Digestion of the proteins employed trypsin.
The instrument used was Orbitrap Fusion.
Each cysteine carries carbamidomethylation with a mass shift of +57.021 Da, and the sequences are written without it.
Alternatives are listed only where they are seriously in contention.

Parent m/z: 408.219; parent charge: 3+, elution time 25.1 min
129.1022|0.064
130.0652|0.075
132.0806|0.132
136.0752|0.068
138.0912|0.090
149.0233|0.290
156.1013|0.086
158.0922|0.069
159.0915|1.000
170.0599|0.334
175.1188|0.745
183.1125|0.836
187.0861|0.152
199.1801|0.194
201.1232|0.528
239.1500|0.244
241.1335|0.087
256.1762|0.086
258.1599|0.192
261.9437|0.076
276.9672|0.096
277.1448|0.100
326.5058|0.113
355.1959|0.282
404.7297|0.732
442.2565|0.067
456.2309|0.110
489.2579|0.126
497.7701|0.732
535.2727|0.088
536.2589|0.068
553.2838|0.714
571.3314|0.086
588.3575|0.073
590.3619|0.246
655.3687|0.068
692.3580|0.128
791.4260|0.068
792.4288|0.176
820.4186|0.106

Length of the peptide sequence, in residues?
10 residues in total.

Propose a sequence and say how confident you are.
1) EVWVRPSGHR | 0.99

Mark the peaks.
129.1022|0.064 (unassigned)
130.0652|0.075 (unassigned)
132.0806|0.132 (unassigned)
136.0752|0.068 (unassigned)
138.0912|0.090 (unassigned)
149.0233|0.290 (unassigned)
156.1013|0.086 (unassigned)
158.0922|0.069 (y1-NH3+)
159.0915|1.000 (imm W)
170.0599|0.334 (unassigned)
175.1188|0.745 (y1+)
183.1125|0.836 (unassigned)
187.0861|0.152 (unassigned)
199.1801|0.194 (unassigned)
201.1232|0.528 (a2+)
239.1500|0.244 (unassigned)
241.1335|0.087 (unassigned)
256.1762|0.086 (VR internal)
258.1599|0.192 (unassigned)
261.9437|0.076 (unassigned)
276.9672|0.096 (unassigned)
277.1448|0.100 (y5++)
326.5058|0.113 (unassigned)
355.1959|0.282 (y6++)
404.7297|0.732 (y7++)
442.2565|0.067 (WVR internal)
456.2309|0.110 (y4+)
489.2579|0.126 (y8-NH3++)
497.7701|0.732 (y8++)
535.2727|0.088 (y5-H2O+)
536.2589|0.068 (y5-NH3+)
553.2838|0.714 (y5+)
571.3314|0.086 (unassigned)
588.3575|0.073 (unassigned)
590.3619|0.246 (unassigned)
655.3687|0.068 (unassigned)
692.3580|0.128 (y6-NH3+)
791.4260|0.068 (y7-NH3+)
792.4288|0.176 (unassigned)
820.4186|0.106 (unassigned)

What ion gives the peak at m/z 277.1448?
m/z 277.1448: y5++, the last 5 residues (PSGHR), charge 2+.

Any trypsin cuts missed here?
Missed sites: 0.